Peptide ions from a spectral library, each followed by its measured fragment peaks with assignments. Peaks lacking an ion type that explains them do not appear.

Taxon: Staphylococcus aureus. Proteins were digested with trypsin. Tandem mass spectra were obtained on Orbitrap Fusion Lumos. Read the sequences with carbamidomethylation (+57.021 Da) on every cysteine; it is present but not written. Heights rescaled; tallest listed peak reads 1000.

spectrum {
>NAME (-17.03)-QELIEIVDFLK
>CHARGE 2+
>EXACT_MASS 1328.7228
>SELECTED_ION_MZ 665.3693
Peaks
(120.081 | 58) "immonium F"
(129.102 | 32) "y1-H2O"
(147.113 | 57) "y1"
(215.138 | 72) "int EL-CO"
(241.081 | 54) "b2"
(243.133 | 159) "int EL"
(260.196 | 114) "y2"
(326.171 | 70) "a3"
(328.187 | 55) "int IVD"
(354.165 | 255) "b3"
(356.218 | 65) "int ELI"
(362.171 | 94) "int VDF"
(407.264 | 188) "y3"
(439.254 | 132) "a4"
(467.252 | 138) "b4"
(475.256 | 66) "int IVDF"
(522.292 | 196) "y4"
(621.360 | 424) "y5"
(734.446 | 563) "y6"
(845.484 | 170) "y7-H2O"
(863.487 | 1000) "y7"
(976.574 | 150) "y8"
}
Assignment confidence: 0.99